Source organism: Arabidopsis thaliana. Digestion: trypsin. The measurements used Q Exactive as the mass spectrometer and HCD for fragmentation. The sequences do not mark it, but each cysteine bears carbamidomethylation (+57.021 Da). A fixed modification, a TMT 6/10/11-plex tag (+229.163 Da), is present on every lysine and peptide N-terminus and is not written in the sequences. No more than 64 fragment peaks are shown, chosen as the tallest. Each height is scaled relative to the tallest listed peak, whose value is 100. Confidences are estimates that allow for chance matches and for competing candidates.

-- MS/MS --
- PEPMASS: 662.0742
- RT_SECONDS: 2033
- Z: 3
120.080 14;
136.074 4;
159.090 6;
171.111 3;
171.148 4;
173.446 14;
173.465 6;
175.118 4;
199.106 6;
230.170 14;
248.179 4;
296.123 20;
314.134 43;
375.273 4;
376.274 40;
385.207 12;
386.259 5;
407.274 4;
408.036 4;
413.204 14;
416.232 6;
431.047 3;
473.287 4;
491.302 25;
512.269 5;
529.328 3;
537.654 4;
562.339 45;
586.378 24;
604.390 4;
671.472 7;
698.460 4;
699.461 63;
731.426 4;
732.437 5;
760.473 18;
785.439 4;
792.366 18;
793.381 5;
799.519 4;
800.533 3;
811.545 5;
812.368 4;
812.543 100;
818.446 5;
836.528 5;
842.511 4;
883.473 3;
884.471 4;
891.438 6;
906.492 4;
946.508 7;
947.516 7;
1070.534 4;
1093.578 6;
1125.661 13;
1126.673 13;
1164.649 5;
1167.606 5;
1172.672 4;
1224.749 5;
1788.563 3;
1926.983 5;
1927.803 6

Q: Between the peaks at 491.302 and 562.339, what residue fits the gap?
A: Gap 71.037: alanine (A), residue mass 71.037.

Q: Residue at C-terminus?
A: Lysine, written K.

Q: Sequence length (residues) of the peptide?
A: Its length is 15 residues.

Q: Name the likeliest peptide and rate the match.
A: GVSLLLPTDVVVADK
Reliability: 99%
Competing matches: none

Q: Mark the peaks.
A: int VA = 171.111 | int PT = 199.106 | whole tag = 230.170 | int PTD-H2O = 296.123 | int PTD = 314.134 | y1+ = 376.274 | int VVAD = 385.207 | b2+ = 386.259 | int PTDV = 413.204 | b3+ = 473.287 | y2+ = 491.302 | int PTDVV = 512.269 | y3+ = 562.339 | b4+ = 586.378 | b5+ = 699.461 | y5+ = 760.473 | b6+ = 812.543 | y6-NH3+ = 842.511 | b9+ = 1125.661 | b9+ M+1 = 1126.673 | y9+ = 1172.672 | b10+ = 1224.749

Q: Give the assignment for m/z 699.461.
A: m/z 699.461 is identified as b5+, representing the first 5 residues (GVSLL), charge 1+.

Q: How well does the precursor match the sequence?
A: From the calculated m/z, 662.0747, an error of -0.7 ppm follows.

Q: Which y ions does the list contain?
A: y1, y2, y3, y5 and y9.

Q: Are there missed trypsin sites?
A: It has none.